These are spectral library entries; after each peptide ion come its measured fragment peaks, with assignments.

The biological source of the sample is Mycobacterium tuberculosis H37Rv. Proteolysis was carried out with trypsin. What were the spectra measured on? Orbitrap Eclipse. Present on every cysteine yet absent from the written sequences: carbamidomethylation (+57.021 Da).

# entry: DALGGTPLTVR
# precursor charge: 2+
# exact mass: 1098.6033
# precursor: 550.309
m/z|Relative intensity|ion
120.081|0.400|
127.086|0.089|
129.102|0.336|
136.076|0.261|
141.066|0.064|
141.103|0.078|
147.113|0.096|
157.097|0.166|
157.134|0.120|
159.076|0.280|a2
159.113|0.064|
169.097|0.092|
175.119|0.275|y1
181.653|0.088|
181.670|0.099|
183.149|0.090|
185.129|0.068|
185.165|0.292|
186.086|0.090|
187.071|0.253|b2
211.144|0.254|
213.160|0.232|
215.139|0.063|
228.136|0.070|LGG internal
237.124|0.753|
244.166|0.325|
256.166|1.000|
265.119|0.099|
295.166|0.284|
316.150|0.094|
330.192|0.559|
357.250|0.070|
369.249|0.066|
375.237|0.087|y3
435.272|0.118|
457.254|0.108|
479.216|0.123|
490.264|0.079|
495.301|0.095|
519.289|0.082|
520.308|0.063|
570.338|0.167|
575.316|0.061|
577.284|0.100|
585.374|0.401|y5
627.336|0.061|
649.357|0.075|
660.367|0.205|
674.368|0.066|
686.425|0.080|y6
732.379|0.072|
740.438|0.184|
743.443|0.194|y7
782.453|0.102|y8-H2O
783.434|0.067|y8-NH3
788.421|0.062|
800.464|0.810|y8
835.462|0.245|
841.492|0.161|
887.478|0.092|
889.487|0.077|
916.480|0.082|
935.421|0.072|
987.505|0.090|
Conf.: very strong, 99%

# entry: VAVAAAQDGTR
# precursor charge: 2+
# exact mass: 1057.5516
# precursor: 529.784
m/z|Relative intensity|ion
114.248|0.035|
120.073|0.045|
120.081|0.458|
128.070|0.045|
129.102|0.157|
130.086|0.077|
131.081|0.047|
143.118|0.345|a2
147.113|0.138|
166.086|0.062|
171.113|0.571|b2
175.119|0.160|y1
181.663|0.162|
187.107|0.112|
197.129|0.061|
219.149|0.826|
225.160|0.105|
242.150|0.118|AVA internal
247.144|0.161|
252.169|0.055|b3-H2O
270.182|0.196|b3
292.176|0.398|
296.183|0.138|
305.185|0.063|
313.149|0.056|
313.188|0.123|AVAA internal
330.192|0.149|
333.191|0.253|y3
377.215|0.127|
387.235|0.081|
391.197|0.069|
394.183|0.085|
406.183|0.099|
448.217|0.145|y4
479.247|0.116|
483.214|0.087|
489.230|0.076|
489.705|0.080|
497.757|0.083|
498.227|0.183|
501.873|0.063|
502.256|0.126|
511.265|0.209|
512.262|0.335|
574.046|0.063|
576.279|0.183|y5
593.287|0.090|
617.292|0.078|
627.772|0.073|
647.314|0.527|y6
664.329|0.411|
718.350|0.761|y7
747.366|0.334|
789.388|1.000|y8
811.363|0.472|
888.456|0.414|y9
959.493|0.131|y10
Conf.: very strong, 99%

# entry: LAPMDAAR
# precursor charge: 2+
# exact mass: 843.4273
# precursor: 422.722
m/z|Relative intensity|ion
115.087|0.030|
127.087|0.048|
129.102|0.095|
130.086|0.048|
136.076|0.042|
147.113|0.049|
147.658|0.050|
157.097|0.027|
157.134|1.000|a2
175.119|0.124|y1
181.662|0.027|
183.150|0.032|
185.129|0.276|b2
185.165|0.217|
186.124|0.044|
197.129|0.035|
201.124|0.033|
203.103|0.032|
204.135|0.111|
213.160|0.086|
215.140|0.085|
265.119|0.030|
284.198|0.066|
290.150|0.041|
291.167|0.139|
292.176|0.027|
303.132|0.031|
312.170|0.030|
314.209|0.028|
317.194|0.061|y3
321.191|0.027|
330.182|0.049|
330.662|0.070|y6 2+
331.196|0.091|
333.204|0.085|
334.222|0.054|
348.190|0.238|
406.246|0.045|
413.220|0.030|b4
419.189|0.026|
431.232|0.133|
432.223|0.127|y4
449.237|0.705|
449.307|0.026|
486.231|0.027|
503.260|0.064|
518.261|0.053|
531.319|0.049|
544.315|0.086|
545.340|0.052|
562.321|0.464|
563.263|0.106|y5
572.354|0.040|
602.331|0.086|
613.388|0.044|
617.330|0.073|
641.376|0.046|
643.383|0.119|
660.321|0.074|y6
661.390|0.712|
689.396|0.039|
731.379|0.026|
732.356|0.087|
746.417|0.066|
Conf.: very strong, 99%